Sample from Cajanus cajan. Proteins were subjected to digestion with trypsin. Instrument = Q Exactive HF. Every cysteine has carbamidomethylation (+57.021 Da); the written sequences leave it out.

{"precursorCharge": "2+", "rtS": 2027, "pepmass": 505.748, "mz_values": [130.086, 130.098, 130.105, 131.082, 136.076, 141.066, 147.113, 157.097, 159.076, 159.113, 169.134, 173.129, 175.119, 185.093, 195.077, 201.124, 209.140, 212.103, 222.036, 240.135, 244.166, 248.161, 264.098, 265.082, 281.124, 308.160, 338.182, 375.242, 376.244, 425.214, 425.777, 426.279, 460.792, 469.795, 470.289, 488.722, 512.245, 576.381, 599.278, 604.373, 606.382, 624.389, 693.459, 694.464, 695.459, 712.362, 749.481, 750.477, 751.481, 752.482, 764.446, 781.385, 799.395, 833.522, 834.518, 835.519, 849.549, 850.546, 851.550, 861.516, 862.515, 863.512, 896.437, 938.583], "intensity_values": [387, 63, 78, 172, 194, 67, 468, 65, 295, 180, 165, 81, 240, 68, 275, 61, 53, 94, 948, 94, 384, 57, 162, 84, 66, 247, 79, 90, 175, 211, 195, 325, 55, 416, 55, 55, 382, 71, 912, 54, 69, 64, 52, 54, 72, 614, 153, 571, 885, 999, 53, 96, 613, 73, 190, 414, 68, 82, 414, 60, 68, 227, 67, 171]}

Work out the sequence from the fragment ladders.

Since the precursor at m/z 505.748 has charge 2+, its neutral mass is 1009.481 Da.

y ladder from the C-terminus, baseline water + proton = 19.018:
y1 175.119: +156.101 = R
y2 338.182: +163.063 = Y
y3 425.214: +87.032 = S
y4 512.245: +87.031 = S
y5 599.278: +87.033 = S
y6 712.362: +113.084 = L/I
y7 799.395: +87.033 = S
Step from the final y ion to the whole peptide (MH+): 211.09 = possibly N + P

Partial sequence: (211.09 Da)SLSSSYR. L = Leu or Ile.

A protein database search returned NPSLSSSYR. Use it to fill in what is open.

211.09: NP, 211.096 by calculation
Whole peptide: calculated 1009.483 Da, measured 1009.481.

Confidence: very high, 99%
Assigned peaks: y1 = 175.119; y2 = 338.182; y3 = 425.214; y4 = 512.245; y5 = 599.278; y6 = 712.362; y7 = 799.395; b2 = 212.103; y7-H2O = 781.385; b2-NH3 = 195.077; b3-H2O = 281.124; Y immonium = 136.076